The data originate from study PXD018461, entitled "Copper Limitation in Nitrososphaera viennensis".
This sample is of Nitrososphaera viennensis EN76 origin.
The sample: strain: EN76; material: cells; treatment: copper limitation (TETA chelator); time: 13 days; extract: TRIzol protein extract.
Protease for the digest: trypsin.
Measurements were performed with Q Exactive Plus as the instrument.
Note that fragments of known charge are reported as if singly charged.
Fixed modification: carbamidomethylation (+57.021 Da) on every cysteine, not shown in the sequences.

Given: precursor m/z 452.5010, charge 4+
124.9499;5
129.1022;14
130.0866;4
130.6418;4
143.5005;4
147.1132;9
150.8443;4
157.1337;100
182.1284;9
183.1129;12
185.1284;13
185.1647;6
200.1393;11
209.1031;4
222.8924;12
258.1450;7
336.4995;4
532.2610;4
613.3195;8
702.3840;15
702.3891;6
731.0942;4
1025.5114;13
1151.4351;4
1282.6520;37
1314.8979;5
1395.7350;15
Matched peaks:
147.1132 y1
702.3891 y6
1025.5114 y9
613.3195 y11^2
1282.6520 y12
1395.7350 y13
185.1284 b2
129.1022 y1-H2O
130.0866 y1-NH3
258.1450 y2-H2O
157.1337 a2
209.1031 int AH
Interpretation: AIQVLGSIAHDVRGNEK
Probability: 0.90
Modified residues: none; Molecular formula: C77H131N25O25; Calculated monoisotopic mass: 1805.9748 Da; Error: +0.1 ppm; Explained intensity: 69%; Cleavages seen: 7 of 16; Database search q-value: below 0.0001; Order not fixed by the main ion series: A1-I2, Q3-V4, S7-I8, A9-D11, V12-E16